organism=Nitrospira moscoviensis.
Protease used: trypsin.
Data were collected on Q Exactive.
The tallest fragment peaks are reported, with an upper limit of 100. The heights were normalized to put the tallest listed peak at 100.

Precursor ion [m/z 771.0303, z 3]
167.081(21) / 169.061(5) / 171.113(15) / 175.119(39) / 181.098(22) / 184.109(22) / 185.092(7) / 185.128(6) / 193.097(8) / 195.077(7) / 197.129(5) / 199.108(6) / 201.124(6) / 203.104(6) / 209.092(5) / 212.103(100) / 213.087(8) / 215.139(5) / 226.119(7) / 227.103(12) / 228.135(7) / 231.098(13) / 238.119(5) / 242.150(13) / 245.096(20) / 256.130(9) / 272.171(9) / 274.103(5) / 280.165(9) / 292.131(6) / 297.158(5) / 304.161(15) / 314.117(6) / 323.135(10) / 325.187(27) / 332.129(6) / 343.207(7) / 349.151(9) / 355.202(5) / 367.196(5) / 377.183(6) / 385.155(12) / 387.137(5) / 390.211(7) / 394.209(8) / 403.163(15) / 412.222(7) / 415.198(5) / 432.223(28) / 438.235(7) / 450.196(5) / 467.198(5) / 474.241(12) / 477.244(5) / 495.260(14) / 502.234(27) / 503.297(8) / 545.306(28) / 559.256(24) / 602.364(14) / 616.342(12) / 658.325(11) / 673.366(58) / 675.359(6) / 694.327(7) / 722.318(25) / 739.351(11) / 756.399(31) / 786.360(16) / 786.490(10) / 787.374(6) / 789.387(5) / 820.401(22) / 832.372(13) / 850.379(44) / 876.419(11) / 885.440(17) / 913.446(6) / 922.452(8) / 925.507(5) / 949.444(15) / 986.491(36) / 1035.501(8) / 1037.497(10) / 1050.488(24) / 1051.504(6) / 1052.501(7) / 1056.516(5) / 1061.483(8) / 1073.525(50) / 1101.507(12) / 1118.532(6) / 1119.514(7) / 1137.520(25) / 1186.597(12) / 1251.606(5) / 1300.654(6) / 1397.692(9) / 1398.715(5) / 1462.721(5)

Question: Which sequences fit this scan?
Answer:
1. M(ox)PSAVGYQPNLSTEM(ox)GALQER (almost certain)

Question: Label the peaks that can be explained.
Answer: y6 = 673.366 | y20-H2O++ = 1073.525 | b8 = 850.379 | y1 = 175.119 | y9-CH4SO = 986.491 | y7-CH4SO = 756.399 | y4 = 545.306 | y3 = 432.223 | b5 = 502.234 | PNL internal = 325.187 | y10 = 1137.520 | b7 = 722.318 | b6 = 559.256 | y9 = 1050.488 | b2-CH4SO = 181.098 | y7 = 820.401 | b2 = 245.096 | y8-CH4SO = 885.440 | y2 = 304.161 | y8 = 949.444 | b4 = 403.163 | b6-CH4SO = 495.260 | GAL internal = 242.150 | b8-H2O = 832.372 | b4-H2O = 385.155 | y5 = 616.342 | a5 = 474.241 | b7-CH4SO = 658.325 | GYQ internal = 349.151 | PSA internal = 256.130 | b10 = 1061.483 | b5-CH4SO = 438.235 | y10-H2O = 1119.514 | AVG internal = 228.135 | a7 = 694.327 | PNLS internal = 412.222 | y12-CH4SO = 1300.654 | b3 = 332.129 | b3-H2O = 314.117 | y3-NH3 = 415.198 | PSA-H2O internal = 238.119

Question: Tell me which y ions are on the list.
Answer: y1, y2, y3, y4, y5, y6, y7, y8, y9 and y10.

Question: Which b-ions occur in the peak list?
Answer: b2, b3, b4, b5, b6, b7, b8 and b10.